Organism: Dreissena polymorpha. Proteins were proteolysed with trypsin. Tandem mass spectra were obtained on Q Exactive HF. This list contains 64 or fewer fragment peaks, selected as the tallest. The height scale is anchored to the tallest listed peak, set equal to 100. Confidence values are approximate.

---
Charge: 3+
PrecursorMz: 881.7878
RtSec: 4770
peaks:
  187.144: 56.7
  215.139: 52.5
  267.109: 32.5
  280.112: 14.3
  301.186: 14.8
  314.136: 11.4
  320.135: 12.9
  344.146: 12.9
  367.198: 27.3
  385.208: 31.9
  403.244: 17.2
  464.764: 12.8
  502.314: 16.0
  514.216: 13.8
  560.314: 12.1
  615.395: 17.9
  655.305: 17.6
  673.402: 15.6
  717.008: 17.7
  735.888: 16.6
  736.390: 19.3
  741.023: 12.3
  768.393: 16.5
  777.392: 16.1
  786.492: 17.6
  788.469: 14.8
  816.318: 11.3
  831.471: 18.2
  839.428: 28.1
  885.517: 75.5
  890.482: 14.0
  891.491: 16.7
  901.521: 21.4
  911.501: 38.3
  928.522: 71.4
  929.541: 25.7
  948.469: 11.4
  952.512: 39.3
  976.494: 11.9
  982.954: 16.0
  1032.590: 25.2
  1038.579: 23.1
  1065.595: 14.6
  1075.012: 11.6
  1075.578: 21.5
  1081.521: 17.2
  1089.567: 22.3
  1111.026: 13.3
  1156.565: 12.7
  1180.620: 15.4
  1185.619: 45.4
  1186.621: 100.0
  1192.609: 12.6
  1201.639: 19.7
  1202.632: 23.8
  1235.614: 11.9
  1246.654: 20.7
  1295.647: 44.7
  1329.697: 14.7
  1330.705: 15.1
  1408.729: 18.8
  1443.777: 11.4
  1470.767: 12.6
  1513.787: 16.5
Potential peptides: {"TLTSVHEAILDDLC(+57.02)FPSEIVGK(+43.01)R": "90%"}
Formula: C115H187N31O38S; Mass error: +1.6 ppm; Share of listed intensity explained: 38%; Bonds covered: 13 of 22; Source protein: 40S ribosomal protein S7 (DPMN_084510, A0A9D3YB52); Location: 120-142; Species: Dreissena polymorpha; Order taken from the database: T1-L2, T3-E7, C14-F15, S17-E18, G21-R23
Matched peaks: 928.522 [y8] | 187.144 [a2] | 215.139 [b2] | 1295.647 [b12] | 952.512 [b9] | 911.501 [y8-NH3] | 385.208 [b4-H2O] | 839.428 [b8] | 1408.729 [b13] | 831.471 [y7] | 615.395 [y5] | 403.244 [y3] | 768.393 [b7] | 502.314 [y4] | 1180.620 [b11] | 1330.705 [y11-H2O] | 1065.595 [b10] | 344.146 [int LDD] | 464.764 [y8²⁺] | 1235.614 [y10] | 314.136 [int PSE]